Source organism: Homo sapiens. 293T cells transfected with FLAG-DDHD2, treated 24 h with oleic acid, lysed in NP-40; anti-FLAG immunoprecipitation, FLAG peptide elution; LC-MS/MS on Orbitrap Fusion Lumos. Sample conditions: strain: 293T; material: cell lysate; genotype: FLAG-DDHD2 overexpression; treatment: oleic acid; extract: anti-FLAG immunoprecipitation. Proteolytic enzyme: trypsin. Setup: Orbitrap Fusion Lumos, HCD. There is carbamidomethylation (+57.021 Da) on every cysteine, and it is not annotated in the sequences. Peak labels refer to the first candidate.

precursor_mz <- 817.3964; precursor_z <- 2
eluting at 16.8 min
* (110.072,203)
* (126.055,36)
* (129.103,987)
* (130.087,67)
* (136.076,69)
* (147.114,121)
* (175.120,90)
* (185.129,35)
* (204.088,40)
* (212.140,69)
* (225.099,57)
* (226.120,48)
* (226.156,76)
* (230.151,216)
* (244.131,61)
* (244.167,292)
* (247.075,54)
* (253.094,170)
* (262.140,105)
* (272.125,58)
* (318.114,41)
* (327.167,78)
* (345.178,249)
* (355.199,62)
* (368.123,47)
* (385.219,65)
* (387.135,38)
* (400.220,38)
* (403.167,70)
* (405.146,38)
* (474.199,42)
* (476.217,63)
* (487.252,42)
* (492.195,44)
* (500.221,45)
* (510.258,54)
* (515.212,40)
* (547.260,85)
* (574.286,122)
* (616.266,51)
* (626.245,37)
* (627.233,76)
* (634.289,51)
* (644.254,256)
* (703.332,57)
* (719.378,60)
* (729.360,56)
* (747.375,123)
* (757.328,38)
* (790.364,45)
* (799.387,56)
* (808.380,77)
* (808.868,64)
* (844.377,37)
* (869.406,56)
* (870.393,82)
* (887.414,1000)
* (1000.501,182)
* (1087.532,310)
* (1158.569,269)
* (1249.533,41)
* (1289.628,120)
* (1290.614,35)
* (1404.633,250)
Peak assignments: y1 at 147.11, y2 at 244.17, y4 at 487.25, y5 at 574.29, y6 at 703.33, y7 at 790.36, y8 at 887.41, y9 at 1000.50, y10 at 1087.53, y11 at 1158.57, y13 at 1404.63, b2 at 230.15, b3 at 345.18, b4 at 476.22, b5 at 547.26, b6 at 634.29, b7 at 747.38, y1-H2O at 129.10, y1-NH3 at 130.09, y2-H2O at 226.16, y3-H2O at 355.20, y8-H2O at 869.41, y8-NH3 at 870.39, b2-H2O at 212.14, b3-H2O at 327.17, b7-H2O at 729.36, a7 at 719.38, int(KD) at 244.13, int(DM) at 247.08, int(DMA) at 318.11, int(DMAS) at 405.15, int(PSESN) at 515.21, int(PSESNE) at 644.25
Shortlist:
#1 TKDMASLPSESNEPK	0.99
Elemental formula: C67H112N18O27S
Monoisotopic mass: 1632.7665 Da
Residues whose order the peaks leave open: T1-K2, N12-E13